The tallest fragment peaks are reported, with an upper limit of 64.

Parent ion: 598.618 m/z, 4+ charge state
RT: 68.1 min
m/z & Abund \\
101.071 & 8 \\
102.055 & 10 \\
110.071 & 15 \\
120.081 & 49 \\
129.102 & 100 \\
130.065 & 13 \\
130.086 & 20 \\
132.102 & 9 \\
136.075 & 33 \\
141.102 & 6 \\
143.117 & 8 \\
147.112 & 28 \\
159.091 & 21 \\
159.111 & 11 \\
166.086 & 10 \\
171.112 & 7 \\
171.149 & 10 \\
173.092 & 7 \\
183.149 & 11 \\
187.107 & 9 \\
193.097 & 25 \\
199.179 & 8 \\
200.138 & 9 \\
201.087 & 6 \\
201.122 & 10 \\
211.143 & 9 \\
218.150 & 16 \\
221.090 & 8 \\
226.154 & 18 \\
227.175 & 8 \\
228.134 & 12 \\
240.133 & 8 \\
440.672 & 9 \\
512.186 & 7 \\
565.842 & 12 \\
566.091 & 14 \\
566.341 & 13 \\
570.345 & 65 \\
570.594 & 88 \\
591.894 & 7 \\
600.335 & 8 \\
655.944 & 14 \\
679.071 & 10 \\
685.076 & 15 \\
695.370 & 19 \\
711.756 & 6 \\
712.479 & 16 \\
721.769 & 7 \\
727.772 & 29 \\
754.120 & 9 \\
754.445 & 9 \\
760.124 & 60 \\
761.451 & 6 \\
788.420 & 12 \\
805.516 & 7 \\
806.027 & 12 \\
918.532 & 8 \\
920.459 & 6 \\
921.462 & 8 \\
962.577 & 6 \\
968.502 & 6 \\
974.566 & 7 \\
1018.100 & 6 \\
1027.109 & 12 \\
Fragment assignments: 147.112 (y(1) +K), 218.150 (y(2) +A), 591.894 (y(10)++), 655.944 (y(11)++ +K), 712.479 (y(12)++ +L), 805.516 (y(13)++ +W), 962.577 (y(15)++ +QW), 1027.109 (y(16)++ +E), 685.076 (y(16)+++), 727.772 (y(17)+++ +K), 760.124 (y(18)+++ +P), 570.345 (y(18)++++), 211.143 (b(2) +IP), 968.502 (b(7)), 974.566 (b(15)++), 129.102 (y(1)-H2O), 130.086 (y(1)-NH3), 200.138 (y(2)-H2O), 201.122 (y(2)-NH3), 1018.100 (y(16)-H2O++), 183.149 (a(2)), 101.071 (imm(Q)), 102.055 (imm(E)), 159.091 (imm(W)), 570.594 (y(18)++++ 13C)
Matches: {"IPKEQWWLKLRPLMKILAK": "almost certain"}
Modifications: none; Chemical formula: C116H191N29O23S; Theoretical neutral mass: 2390.4388 Da; Cleavages seen: 11 of 18; From protein: ATP-dependent 6-phosphofructokinase, platelet type (PFKP, Q01813); Species: Homo sapiens; Neutral mass: 2390.443 Da

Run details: Origin (species): Homo sapiens. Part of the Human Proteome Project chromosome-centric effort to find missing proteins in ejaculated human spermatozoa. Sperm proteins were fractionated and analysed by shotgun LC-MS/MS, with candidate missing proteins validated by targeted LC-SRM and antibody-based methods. Recorded for this sample: material: ejaculated spermatozoa. Digestion: trypsin. How were the ions fragmented? By HCD.